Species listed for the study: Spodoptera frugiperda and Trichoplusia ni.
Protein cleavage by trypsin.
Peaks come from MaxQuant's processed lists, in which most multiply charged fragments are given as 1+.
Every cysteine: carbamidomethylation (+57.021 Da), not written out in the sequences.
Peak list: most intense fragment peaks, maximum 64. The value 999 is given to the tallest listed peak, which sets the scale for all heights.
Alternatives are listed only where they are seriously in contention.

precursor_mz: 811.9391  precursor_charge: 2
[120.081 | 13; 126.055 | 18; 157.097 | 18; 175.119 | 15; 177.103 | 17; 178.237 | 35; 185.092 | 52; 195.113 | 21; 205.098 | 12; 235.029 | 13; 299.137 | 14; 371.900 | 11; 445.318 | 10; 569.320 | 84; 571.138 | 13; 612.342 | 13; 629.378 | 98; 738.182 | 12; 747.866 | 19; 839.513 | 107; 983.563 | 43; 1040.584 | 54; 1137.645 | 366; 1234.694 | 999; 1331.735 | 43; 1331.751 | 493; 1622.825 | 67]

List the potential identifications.
GFSPPPGGSPLPPFLR (almost certain)

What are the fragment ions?
m/z 175.119: y1
m/z 629.378: y5
m/z 839.513: y7
m/z 983.563: y9
m/z 1040.584: y10
m/z 1137.645: y11
m/z 569.320: y11^2
m/z 1234.694: y12
m/z 1331.751: y13
m/z 205.098: b2
m/z 612.342: y5-NH3
m/z 177.103: a2
m/z 157.097: int. SP-CO
m/z 185.092: int. SP
m/z 195.113: int. PP
m/z 299.137: int. PGGS
m/z 120.081: imm F

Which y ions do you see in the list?
y1, y5, y7, y9, y10, y11, y12 and y13.